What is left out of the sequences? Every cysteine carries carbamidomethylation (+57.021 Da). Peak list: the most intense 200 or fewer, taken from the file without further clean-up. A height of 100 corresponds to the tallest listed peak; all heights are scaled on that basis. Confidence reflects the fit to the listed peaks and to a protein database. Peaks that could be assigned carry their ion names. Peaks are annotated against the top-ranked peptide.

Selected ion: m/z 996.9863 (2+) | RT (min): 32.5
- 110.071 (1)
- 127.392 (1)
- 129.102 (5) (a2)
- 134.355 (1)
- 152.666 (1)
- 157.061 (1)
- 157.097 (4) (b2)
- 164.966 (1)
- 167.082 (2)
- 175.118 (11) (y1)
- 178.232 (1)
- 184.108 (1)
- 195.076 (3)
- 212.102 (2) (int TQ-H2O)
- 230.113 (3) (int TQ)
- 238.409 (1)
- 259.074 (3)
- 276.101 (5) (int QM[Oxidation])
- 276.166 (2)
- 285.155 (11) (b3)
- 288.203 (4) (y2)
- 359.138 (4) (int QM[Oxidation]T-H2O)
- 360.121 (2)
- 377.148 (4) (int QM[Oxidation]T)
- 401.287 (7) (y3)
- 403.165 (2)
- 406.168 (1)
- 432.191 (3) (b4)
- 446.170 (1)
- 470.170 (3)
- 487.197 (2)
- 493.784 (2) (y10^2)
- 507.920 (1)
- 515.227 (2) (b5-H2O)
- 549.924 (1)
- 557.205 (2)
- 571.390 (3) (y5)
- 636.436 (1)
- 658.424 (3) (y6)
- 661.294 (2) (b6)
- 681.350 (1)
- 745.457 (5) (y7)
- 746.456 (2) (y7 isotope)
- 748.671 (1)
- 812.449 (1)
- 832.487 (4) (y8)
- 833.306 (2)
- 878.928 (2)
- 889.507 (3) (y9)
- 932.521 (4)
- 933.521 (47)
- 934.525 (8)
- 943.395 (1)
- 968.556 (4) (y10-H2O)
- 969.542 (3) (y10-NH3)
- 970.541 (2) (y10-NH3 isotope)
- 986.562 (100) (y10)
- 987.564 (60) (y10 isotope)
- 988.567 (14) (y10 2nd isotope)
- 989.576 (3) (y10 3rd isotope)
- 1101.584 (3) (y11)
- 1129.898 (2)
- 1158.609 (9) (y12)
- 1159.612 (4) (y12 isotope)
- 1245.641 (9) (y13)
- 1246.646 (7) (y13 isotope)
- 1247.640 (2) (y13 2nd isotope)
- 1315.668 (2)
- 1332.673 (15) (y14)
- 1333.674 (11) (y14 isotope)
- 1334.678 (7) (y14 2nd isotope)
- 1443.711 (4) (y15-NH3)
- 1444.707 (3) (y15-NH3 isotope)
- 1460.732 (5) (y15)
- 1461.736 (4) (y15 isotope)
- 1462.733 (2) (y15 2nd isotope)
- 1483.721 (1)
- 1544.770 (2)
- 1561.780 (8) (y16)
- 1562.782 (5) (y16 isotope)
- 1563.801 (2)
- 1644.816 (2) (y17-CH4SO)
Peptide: GVQM[Oxidation]TQSSGDPGSSSGILIR, probability 99%
PTMs: oxidation on M4; Mass error: -0.1 ppm; Bond coverage: 17 of 19; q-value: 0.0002; Neutral mass: 1991.958 Da; Specificity: one end was not made by the enzyme; Order not shown by the fragments: G1-V2, G16-I17

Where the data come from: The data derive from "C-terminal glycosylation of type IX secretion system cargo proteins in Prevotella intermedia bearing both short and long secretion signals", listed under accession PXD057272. The sample was obtained from Prevotella intermedia ATCC 25611 = DSM 20706. Sample details: strain: ATCC 25611; medium: brain-heart infusion and tryptic soy broth with hemin, vitamin K and cysteine; time: 24 h growth. Proteins were cut into peptides with trypsin. Mass spectrometer used: Orbitrap Fusion Lumos.